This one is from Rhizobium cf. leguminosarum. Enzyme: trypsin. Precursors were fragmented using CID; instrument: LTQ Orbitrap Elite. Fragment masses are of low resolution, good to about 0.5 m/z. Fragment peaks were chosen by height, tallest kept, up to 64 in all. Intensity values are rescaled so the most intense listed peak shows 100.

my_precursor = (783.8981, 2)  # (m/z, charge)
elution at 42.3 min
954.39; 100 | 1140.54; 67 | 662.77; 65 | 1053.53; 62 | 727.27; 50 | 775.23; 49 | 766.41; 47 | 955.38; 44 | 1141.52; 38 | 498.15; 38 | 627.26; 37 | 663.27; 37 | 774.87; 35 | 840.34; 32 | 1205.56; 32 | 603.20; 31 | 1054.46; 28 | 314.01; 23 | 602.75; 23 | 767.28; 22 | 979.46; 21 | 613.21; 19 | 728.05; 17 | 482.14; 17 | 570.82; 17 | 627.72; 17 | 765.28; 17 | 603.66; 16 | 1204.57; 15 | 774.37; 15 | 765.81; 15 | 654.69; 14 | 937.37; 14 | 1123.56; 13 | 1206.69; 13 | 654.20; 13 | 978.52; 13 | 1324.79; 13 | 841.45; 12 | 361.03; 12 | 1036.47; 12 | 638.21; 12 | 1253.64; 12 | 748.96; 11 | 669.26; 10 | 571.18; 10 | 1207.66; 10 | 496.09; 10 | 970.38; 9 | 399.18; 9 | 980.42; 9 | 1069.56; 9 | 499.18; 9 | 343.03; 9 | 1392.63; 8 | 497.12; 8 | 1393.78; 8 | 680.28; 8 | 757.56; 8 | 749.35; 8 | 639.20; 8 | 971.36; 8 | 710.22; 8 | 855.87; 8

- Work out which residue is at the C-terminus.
  That is arginine (R).

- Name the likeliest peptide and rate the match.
  LEALSVNLNDHGER (prob. 99%)

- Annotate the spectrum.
  361.03 y3, 498.15 y4, 840.34 y7, 954.39 y8, 1053.53 y9, 1140.54 y10, 570.82 y10(2+), 1253.64 y11, 627.26 y11(2+), 1324.79 y12, 662.77 y12(2+), 314.01 b3, 1069.56 b10, 1392.63 b13, 343.03 y3-H2O, 1036.47 y9-NH3, 496.09 b5-H2O, 399.18 a4, 613.21 y5 or b6, 727.27 y6 or b7, 937.37 b9-NH3 or y8-NH3, 775.23 precursor-H2O(2+), 499.18 y4 isotope, 841.45 y7 isotope, 955.38 y8 isotope, 1054.46 y9 isotope, 1141.52 y10 isotope, 1393.78 b13 isotope

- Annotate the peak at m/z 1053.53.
  The ion y9 accounts for m/z 1053.53: the last 9 residues (VNLNDHGER), charge 1+.

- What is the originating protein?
  Apolipoprotein A1/A4/E domain-containing protein (A4A59_27465, A0A154IEI9, Rhizobium leguminosarum), residues 356 to 369 (other genes whose proteins hold it: 20).